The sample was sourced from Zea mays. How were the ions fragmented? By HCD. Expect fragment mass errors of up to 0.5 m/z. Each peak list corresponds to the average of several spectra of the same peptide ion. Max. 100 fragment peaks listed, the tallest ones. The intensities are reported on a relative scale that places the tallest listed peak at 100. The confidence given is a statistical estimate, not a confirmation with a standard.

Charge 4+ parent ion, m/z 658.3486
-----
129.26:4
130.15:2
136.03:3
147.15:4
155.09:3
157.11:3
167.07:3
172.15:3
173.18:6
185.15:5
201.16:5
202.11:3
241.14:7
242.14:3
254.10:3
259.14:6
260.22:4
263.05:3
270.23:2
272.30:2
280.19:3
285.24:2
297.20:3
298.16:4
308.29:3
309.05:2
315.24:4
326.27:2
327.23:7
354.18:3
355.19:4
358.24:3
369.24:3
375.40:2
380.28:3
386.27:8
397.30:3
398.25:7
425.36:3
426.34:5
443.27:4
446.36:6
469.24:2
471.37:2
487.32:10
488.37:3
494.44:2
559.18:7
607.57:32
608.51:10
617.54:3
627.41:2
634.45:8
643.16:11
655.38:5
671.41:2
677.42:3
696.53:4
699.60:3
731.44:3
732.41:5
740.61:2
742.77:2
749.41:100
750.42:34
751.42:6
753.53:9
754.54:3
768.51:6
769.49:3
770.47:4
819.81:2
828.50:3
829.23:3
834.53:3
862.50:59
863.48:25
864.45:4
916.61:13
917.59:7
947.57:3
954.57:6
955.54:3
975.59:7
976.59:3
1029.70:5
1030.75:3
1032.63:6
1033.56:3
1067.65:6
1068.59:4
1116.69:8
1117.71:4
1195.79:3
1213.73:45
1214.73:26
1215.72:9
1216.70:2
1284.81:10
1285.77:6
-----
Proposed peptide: RNDTFDLLGNSLAPSIYGHLWIK
Chance of being right: 0.99
Mods: none; Calculated mass: 2629.3653 Da; Intensity explained: 65%; Residues the ladder does not order: R1-D3, F5-D6, N10-S11, H19-L20, W21-I22
Fragment ions: 147.15 is y1; 358.24 is a3; 369.24 is b3-17; 386.27 is b3; 446.36 is y3; 487.32 is b4; 607.57 is y10^2; 643.16 is y11^2; 696.53 is y5; 699.60 is y12^2; 731.44 is b6-18; 732.41 is b6-17; 749.41 is b6; 750.42 is b6 13C; 753.53 is y6; 754.54 is y6 13C; 828.50 is y15^2; 862.50 is b7; 863.48 is b7 13C; 916.61 is y7; 917.59 is y7 13C; 975.59 is b8; 976.59 is b8 13C; 1029.70 is y8; 1030.75 is y8 13C; 1032.63 is b9; 1033.56 is b9 13C; 1116.69 is y9; 1117.71 is y9 13C; 1195.79 is y10-18; 1213.73 is y10; 1214.73 is y10 13C; 1284.81 is y11; 1285.77 is y11 13C